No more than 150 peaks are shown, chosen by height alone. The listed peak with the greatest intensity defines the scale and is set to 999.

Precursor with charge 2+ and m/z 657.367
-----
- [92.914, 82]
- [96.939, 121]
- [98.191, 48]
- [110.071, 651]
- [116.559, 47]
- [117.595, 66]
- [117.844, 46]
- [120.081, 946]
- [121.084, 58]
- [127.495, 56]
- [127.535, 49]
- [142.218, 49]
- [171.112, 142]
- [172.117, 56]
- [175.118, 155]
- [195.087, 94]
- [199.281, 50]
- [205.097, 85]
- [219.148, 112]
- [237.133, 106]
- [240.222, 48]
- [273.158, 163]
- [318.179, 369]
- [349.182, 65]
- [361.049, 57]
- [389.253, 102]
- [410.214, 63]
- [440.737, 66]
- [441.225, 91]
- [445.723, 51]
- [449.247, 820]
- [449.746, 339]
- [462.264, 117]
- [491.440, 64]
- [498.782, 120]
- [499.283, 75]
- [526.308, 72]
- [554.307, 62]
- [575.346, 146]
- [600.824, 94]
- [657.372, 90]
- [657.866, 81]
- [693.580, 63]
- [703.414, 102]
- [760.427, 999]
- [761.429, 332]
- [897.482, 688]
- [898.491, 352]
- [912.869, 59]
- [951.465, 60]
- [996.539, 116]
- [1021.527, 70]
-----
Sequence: IGFVHGQLLSSR
Chance of being right: 0.99
Chemical formula: C59H96N18O16; Calculated mass: 1312.7252 Da; Bond coverage: 10 of 11; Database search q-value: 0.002; Protein's organism: Nitrospira moscoviensis; Neutral mass: 1312.719 Da
Fragment annotation:
imm. H: 110.071
imm. F: 120.081
imm. F isotope: 121.084
b2+: 171.112
y1+: 175.118
int(HG): 195.087
int(GF): 205.097
int(VH): 237.133
b3+: 318.179
y3+: 349.182
y8-NH3++: 440.737
int(GFVH): 441.225
y8++: 449.247
y8++ isotope: 449.746
y4+: 462.264
y9++: 498.782
y9++ isotope: 499.283
a5+: 526.308
b5+: 554.307
y5+: 575.346
y11++: 600.824
y6+: 703.414
y7+: 760.427
y7+ isotope: 761.429
y8+: 897.482
y8+ isotope: 898.491

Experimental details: Organism(s): Nitrospira moscoviensis. Conditions of this sample: run type: fraction series; strain: M-1; genome: NZ_CP011801.1; material: cells; medium: NOB mineral salts medium with nitrite; setting: membrane bioreactor, steady state; extract: soluble protein fraction, high pH reversed-phase fractionated; fraction: high pH fraction 7. The proteins were cleaved with trypsin. Recorded on Q Exactive.